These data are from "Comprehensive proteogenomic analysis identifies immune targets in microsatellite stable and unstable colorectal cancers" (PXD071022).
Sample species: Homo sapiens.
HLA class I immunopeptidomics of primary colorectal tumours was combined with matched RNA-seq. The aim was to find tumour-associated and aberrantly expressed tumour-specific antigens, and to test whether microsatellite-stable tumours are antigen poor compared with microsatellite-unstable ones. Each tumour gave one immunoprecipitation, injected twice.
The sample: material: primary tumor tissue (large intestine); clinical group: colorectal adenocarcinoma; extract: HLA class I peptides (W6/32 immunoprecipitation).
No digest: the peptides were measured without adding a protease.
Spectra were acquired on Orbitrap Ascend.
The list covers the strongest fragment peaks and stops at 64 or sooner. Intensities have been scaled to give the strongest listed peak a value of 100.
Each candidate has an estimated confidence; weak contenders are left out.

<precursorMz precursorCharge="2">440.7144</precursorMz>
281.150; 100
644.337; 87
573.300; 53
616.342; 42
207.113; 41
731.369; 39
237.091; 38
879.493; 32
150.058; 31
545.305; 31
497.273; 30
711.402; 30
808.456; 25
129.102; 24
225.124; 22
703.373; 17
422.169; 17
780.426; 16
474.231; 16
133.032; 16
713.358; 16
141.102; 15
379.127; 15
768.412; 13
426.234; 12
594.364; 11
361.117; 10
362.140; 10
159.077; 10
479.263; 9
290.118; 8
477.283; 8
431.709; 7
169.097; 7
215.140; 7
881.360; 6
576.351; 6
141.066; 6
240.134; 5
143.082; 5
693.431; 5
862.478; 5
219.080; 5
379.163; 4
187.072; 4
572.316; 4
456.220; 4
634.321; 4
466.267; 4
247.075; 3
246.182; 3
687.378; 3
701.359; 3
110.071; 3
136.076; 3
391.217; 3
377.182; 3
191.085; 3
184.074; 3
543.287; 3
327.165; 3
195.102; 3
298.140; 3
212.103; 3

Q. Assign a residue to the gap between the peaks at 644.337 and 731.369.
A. The peaks are 87.032 apart, matching serine (S) with residue mass 87.032.

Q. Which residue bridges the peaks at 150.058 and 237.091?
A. For a gap of 87.033, the match is serine (S), with residue mass 87.032.

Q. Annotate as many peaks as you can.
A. y1 150.06 | y2 237.09 | b4 474.23 | b5 573.30 | b6 644.34 | b7 731.37 | y2-H2O 219.08 | y3-H2O 290.12 | b4-H2O 456.22 | b7-H2O 713.36 | a5 545.31 | a6 616.34 | a7 703.37 | precursor-H2O++ 431.71

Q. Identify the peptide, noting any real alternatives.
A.
  RETSVASM [very strong]

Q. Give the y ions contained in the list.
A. y1 and y2.

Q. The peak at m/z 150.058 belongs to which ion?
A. The annotation at m/z 150.058 is y1, which stands for the last residue (M), charge 1+.

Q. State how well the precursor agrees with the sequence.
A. With a calculated m/z of 440.7133, the error comes to +2.5 ppm.